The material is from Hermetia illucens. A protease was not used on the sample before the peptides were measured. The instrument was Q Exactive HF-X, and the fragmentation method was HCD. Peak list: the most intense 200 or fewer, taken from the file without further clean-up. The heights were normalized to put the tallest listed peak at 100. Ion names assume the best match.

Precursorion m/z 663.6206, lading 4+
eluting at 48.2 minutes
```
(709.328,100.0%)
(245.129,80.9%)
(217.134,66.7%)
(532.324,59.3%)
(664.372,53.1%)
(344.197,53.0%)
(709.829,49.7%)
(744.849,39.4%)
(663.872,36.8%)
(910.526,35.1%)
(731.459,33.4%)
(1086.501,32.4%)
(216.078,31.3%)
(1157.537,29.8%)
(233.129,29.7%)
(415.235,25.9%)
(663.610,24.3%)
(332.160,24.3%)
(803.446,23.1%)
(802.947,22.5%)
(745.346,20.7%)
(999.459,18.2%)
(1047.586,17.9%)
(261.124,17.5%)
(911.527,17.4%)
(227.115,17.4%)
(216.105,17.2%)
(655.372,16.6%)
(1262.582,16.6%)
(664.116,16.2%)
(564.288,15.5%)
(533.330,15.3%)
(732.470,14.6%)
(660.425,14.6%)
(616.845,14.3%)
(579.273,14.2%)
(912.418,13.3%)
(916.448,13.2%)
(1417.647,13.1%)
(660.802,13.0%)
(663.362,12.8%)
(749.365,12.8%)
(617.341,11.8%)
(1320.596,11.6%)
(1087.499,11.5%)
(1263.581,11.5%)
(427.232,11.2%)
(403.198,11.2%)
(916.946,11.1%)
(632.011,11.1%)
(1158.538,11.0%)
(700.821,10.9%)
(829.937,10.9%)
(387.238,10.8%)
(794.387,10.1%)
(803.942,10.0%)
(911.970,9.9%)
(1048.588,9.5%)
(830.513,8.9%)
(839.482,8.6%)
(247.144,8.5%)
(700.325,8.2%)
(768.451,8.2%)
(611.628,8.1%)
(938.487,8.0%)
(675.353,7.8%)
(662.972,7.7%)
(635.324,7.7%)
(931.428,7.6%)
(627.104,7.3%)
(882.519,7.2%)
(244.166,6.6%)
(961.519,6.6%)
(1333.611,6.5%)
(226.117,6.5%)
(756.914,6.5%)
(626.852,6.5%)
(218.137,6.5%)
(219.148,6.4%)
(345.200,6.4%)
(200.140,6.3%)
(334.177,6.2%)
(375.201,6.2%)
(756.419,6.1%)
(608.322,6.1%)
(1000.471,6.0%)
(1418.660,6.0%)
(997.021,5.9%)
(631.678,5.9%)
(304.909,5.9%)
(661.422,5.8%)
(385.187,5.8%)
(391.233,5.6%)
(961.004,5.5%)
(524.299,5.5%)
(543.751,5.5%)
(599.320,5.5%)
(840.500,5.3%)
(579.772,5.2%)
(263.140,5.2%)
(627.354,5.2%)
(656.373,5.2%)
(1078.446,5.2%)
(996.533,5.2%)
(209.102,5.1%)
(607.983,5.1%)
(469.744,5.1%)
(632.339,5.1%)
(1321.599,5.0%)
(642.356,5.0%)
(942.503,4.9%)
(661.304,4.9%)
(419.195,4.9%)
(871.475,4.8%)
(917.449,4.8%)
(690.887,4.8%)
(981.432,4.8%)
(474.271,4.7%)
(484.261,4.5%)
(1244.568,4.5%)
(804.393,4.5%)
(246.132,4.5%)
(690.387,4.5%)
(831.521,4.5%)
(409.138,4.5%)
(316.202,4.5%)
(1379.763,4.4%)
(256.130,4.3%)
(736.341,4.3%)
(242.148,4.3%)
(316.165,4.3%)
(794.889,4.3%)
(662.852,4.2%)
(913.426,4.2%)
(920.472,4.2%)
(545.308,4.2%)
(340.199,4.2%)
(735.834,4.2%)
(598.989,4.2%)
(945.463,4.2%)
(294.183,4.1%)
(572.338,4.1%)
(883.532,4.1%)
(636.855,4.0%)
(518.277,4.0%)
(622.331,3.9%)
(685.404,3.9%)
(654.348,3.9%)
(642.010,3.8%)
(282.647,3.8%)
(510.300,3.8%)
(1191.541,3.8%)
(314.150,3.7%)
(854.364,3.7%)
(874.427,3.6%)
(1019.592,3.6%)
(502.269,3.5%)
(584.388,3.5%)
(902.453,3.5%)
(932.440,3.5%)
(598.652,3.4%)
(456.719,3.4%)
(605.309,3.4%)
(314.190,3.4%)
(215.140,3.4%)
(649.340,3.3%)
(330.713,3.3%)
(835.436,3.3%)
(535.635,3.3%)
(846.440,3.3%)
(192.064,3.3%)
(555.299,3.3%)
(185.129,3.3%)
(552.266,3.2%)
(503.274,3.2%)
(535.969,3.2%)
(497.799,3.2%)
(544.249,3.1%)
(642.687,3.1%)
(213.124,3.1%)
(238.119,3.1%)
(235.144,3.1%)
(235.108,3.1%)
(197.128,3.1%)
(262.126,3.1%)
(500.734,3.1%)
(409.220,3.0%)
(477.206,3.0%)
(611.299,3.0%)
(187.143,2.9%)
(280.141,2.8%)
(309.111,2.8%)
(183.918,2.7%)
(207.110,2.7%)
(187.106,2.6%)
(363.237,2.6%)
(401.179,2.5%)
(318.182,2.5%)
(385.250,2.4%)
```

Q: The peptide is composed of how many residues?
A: A total of 23 residues.

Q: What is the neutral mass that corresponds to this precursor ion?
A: Take the m/z, subtract 1.00728, multiply what remains by 4, and you get 2650.453 Da.

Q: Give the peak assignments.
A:
532.324 → y4+
660.425 → y5+
330.713 → y5++
731.459 → y6+
830.513 → y7+
1379.763 → y11+
690.387 → y11++
802.947 → y13++
535.635 → y13+++
871.475 → y14++
942.503 → y16++
235.144 → b5++
655.372 → b6+
768.451 → b7+
839.482 → b8+
910.526 → b9+
1047.586 → b10+
524.299 → b10++
636.855 → b12++
829.937 → b15++
607.983 → b16+++
961.004 → b17++
996.533 → b18++
756.419 → b14-H2O++
756.914 → b14-NH3++
902.453 → b16-H2O++
1019.592 → a10+
280.141 → int AAH
334.177 → int YVA
533.330 → y4+ iso1
535.969 → y13+++ iso1
608.322 → b16+++ iso1
656.373 → b6+ iso1
690.887 → y11++ iso1
803.446 → y13++ iso1
803.942 → y13++ iso2
831.521 → y7+ iso1
911.527 → b9+ iso1
1048.588 → b10+ iso1

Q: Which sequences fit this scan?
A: GRALAWIAAHPQKEEYVAKPLRF (confidence 99%)
Likely also present: SAPFVAPYASSYNAHSIAH (3+), giving y2+ 227.115, b3+ 256.130, y3+ 340.199, b4+ 403.198, y4+ 427.232, b5+ 502.269, y5+ 564.288, y6+ 635.324, y7+ 749.365, y9+ 999.459, y10+ 1086.501, y11+ 1157.537, y12+ 1320.596, y13+ 1417.647